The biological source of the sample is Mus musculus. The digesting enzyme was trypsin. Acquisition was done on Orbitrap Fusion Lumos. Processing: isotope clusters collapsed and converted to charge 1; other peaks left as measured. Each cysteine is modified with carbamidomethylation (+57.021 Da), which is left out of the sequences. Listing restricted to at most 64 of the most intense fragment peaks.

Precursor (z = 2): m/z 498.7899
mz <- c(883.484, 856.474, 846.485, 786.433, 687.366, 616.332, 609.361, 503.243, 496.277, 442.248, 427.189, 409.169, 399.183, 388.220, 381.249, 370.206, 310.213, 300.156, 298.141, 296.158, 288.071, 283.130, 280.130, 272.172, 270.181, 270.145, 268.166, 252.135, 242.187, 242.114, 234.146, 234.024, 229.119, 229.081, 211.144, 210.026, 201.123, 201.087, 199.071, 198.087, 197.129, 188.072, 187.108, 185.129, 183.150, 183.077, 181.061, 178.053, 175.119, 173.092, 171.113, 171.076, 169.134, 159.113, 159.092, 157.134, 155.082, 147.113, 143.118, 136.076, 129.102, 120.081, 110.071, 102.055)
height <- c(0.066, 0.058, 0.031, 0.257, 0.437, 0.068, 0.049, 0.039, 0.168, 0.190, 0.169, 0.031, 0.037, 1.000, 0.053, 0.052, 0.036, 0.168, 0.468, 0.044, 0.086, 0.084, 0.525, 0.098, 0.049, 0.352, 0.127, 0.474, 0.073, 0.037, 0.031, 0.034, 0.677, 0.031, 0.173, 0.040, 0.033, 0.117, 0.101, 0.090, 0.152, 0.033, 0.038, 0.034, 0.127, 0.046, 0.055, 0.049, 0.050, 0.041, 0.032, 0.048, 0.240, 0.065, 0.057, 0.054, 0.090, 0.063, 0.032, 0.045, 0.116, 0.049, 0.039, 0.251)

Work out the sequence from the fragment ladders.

The precursor m/z of 498.7899 at charge 2+ translates to a neutral mass of 995.565 Da.

Reading the y ions from the C-terminus, with water plus a proton (19.018) as the start:
y1 147.113: +128.095 = K
y2 234.146: +87.033 = S
y4 388.220: +154.074 = a gap, perhaps G + P
y5 503.243: +115.023 = D
y6 616.332: +113.089 = L/I
y7 687.366: +71.034 = A
y8 786.433: +99.067 = V
y9 883.484: +97.051 = P
Difference between MH+ and the last y ion: 113.09 = L/I

b series, read from the N-terminus, beginning at a proton (1.007):
b2 211.144: +210.137 = a gap, perhaps L/I + P
b3 310.213: +99.069 = V
b4 381.249: +71.036 = A
b6 609.361: +228.112 = a gap, perhaps D + L/I, or E + V, or M + P

These singly charged ions give only part of the sequence: LPVALD<154.074>SK. L stands for leucine or isoleucine, which have the same mass.

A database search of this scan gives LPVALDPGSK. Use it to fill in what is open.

154.074 Da is PG, whose residues add up to 154.074.
The whole peptide comes to 995.565 Da, against 995.565 measured.

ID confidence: 99%
Matched peaks: y1 +K = 147.11, y2 +S = 234.15, y4 +PG = 388.22, y5 +D = 503.24, y6 +L = 616.33, y7 +A = 687.37, y8 +V = 786.43, y9 +P = 883.48, y9 2+ = 442.25, b2 +LP = 211.14, b3 +V = 310.21, b4 +A = 381.25, b6 +LD = 609.36, y1-H2O = 129.10, y4-H2O = 370.21, y6-NH3 2+ = 300.16, a2 = 183.15, int(PGS) = 242.11, int(PVA) = 268.17, int(PVALD) = 496.28